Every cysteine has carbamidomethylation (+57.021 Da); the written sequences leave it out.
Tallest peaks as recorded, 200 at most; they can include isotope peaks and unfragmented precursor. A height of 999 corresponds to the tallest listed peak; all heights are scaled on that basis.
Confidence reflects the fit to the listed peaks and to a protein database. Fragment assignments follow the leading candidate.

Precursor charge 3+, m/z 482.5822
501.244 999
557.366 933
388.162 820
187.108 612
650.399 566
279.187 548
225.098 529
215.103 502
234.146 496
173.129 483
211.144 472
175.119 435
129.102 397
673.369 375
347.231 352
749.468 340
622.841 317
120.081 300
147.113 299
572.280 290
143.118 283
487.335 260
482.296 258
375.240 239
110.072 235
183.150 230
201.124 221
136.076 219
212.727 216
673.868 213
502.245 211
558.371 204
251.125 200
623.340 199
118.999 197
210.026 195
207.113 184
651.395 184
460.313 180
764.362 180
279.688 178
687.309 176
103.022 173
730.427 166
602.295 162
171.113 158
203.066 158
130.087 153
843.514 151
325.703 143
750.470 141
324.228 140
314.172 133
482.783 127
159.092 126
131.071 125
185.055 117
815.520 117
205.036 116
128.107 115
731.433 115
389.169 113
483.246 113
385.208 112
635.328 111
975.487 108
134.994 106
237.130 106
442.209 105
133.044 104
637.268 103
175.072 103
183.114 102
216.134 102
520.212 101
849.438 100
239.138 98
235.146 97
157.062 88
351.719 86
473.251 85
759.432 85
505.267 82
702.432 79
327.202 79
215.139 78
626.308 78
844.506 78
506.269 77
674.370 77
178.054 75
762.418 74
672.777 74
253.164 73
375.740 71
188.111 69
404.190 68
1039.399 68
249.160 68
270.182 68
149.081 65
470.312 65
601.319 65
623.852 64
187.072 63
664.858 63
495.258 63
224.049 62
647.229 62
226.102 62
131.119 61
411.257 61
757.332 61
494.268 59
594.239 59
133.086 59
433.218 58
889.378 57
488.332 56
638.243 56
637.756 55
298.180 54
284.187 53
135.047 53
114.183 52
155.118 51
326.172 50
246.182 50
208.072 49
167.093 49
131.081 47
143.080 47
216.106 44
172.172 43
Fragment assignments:
147.113  y1 +K
234.146  y2 +S
347.231  y3 +I
460.313  y4 +L
557.366  y5 +P
279.187  y5^2+
759.432  y7 +SD
473.251  y9^2+ +AD
225.098  b2 +SH
388.162  b3 +Y
501.244  b4 +L
251.125  b4^2+
572.280  b5 +A
687.309  b6 +D
889.378  b8 +SD
129.102  y1-18
130.087  y1-17
216.134  y2-18
270.182  y5-18^2+
324.228  internal PLI
326.172  internal DPL
411.257  internal PLIS
110.072  immonium H
136.076  immonium Y
226.102  b2 M+1
235.146  y2 M+1
279.688  y5^2+ M+1
389.169  b3 M+1
502.245  b4 M+1
558.371  y5 M+1
Peptide call: SHYLADSDPLISK
Conf.: 99%
Elemental formula: C64H100N16O22 | Mass error: +3.4 ppm | Intensity explained: 37% | Bonds covered: 10 of 12 | From protein: Actin-binding LIM protein 3 (ABLIM3, O94929) | Species: Homo sapiens | Precursor neutral mass: 1444.725 Da

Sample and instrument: This one is from Homo sapiens. The sample: treatment: anti-DDX4 immunoprecipitation; extract: immunoprecipitate. Peptides were generated by digestion with trypsin. Acquired on LTQ Orbitrap Elite with HCD.